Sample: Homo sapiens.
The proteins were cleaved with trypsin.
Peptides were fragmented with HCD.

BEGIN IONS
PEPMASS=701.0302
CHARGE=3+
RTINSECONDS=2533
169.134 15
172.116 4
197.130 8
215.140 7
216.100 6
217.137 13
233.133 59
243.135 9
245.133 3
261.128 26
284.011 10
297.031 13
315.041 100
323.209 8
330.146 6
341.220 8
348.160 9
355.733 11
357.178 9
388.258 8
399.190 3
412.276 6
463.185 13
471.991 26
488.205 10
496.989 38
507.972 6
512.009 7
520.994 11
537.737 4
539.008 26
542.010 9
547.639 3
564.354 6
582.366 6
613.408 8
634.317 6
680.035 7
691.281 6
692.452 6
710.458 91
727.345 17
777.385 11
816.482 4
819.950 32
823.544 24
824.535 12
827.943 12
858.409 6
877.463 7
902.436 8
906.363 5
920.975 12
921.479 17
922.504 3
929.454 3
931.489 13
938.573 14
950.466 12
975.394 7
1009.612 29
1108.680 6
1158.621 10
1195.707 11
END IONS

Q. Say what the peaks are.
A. 388.258 y3, 613.408 y5, 710.458 y6, 355.733 y6^2, 823.544 y7, 412.276 y7^2, 938.573 y8, 1009.612 y9, 1108.680 y10, 1195.707 y11, 819.950 y15^2, 877.463 y16^2, 920.975 y17^2, 261.128 b2, 348.160 b3, 463.185 b4, 691.281 b6, 197.130 b2-CH4SO, 330.146 b3-H2O, 399.190 b4-CH4SO, 975.394 b9-H2O, 233.133 a2, 216.100 internal SQ, 323.209 internal PPK, 564.354 internal PPKLQ, 921.479 y17^2 13C

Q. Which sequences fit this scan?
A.
1. M(+15.99)LSDPMSQSVADLPPKLQK (confidence 99%)

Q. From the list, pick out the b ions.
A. b2, b3, b4 and b6.

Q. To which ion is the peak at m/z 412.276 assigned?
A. Identity of m/z 412.276: y7^2 - the last 7 residues (LPPKLQK), charge 2+.

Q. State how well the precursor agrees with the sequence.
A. Error in ppm: +4.4 (calculated m/z 701.0271).

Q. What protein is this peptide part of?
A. G protein-activated inward rectifier potassium channel 1 (KCNJ3, P48549), residues 458 to 476.